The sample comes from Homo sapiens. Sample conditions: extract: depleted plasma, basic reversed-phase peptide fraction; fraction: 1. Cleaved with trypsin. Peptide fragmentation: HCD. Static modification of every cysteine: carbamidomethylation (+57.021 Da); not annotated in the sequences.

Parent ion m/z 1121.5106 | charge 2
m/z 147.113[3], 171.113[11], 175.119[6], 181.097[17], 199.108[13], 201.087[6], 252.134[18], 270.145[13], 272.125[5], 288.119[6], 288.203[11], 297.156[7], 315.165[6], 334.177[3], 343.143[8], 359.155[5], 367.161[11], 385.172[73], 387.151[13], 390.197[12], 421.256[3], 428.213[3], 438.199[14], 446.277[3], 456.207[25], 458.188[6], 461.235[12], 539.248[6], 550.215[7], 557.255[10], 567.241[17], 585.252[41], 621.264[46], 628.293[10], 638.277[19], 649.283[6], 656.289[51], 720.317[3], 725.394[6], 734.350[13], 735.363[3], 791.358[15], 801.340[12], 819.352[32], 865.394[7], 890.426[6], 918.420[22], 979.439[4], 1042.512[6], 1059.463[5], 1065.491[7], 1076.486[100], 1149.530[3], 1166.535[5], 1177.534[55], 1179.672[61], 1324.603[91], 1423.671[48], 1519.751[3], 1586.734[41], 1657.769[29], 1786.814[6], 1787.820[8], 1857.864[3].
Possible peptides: {"PTADAEAYVFTPNMICAGGEK": "99%"}
Mods: only the fixed ones
Molecular formula: C97H148N24O33S2
Share of listed intensity explained: 88%
Ions assigned:
y1	147.113
a2	171.113
b2-H2O	181.097
b2	199.108
internal AE	201.087
b3-H2O	252.134
b3	270.145
internal AEA	272.125
internal TAD	288.119
y3-H2O	315.165
internal AYV	334.177
internal PNM	343.143
internal TADA	359.155
b4-H2O	367.161
b4	385.172
internal ADAE	387.151
y4	390.197
a5	428.213
b5-H2O	438.199
b5	456.207
y5	461.235
a6	557.255
b6-H2O	567.241
b6	585.252
y6	621.264
a7	628.293
b7-H2O	638.277
b7	656.289
y7	734.350
a8	791.358
b8-H2O	801.340
b8	819.352
y8	865.394
a9	890.426
b9	918.420
y9	979.439
y10-NH3	1059.463
b10	1065.491
y10	1076.486
b11	1166.535
y11	1177.534
y12	1324.603
y13	1423.671
y14	1586.734
y15	1657.769
y16	1786.814
y16 13C	1787.820
y17	1857.864